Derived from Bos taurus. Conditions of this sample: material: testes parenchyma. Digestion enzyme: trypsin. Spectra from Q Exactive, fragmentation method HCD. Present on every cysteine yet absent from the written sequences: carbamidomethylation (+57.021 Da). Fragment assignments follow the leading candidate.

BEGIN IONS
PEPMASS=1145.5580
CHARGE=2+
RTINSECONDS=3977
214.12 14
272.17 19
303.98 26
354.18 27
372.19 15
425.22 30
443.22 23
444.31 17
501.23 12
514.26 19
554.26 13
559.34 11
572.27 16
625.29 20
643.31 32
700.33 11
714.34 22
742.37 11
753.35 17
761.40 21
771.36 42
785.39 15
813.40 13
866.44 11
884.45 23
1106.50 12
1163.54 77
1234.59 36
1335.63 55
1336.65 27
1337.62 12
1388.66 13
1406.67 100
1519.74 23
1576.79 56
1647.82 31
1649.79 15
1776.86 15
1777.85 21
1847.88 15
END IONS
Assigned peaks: b3 at 214.12 | b5-H2O at 354.18 | b5 at 372.19 | b6-H2O at 425.22 | b6 at 443.22 | y4 at 444.31 | b7 at 514.26 | y5 at 559.34 | b8-H2O at 625.29 | b8 at 643.31 | b9 at 714.34 | b10-H2O at 753.35 | y7 at 761.40 | b10 at 771.36 | b11-H2O at 866.44 | b11 at 884.45 | y10 at 1106.50 | y11 at 1163.54 | y12 at 1234.59 | y13 at 1335.63 | y14-H2O at 1388.66 | y14 at 1406.67 | y15 at 1519.74 | y16 at 1576.79 | y17 at 1647.82 | y18 at 1776.86 | y19 at 1847.88
Candidate peptides: {"AAAASAAEAGIATAGTEDSDDALLK": 0.99}
Modifications: none
Calculated mass: 2289.0972 Da
Intensity explained: 79%
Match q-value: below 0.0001
Protein match: 26S proteasome non-ATPase regulatory subunit 4 (PSMD4, Q58DA0)
Position in protein: 238-262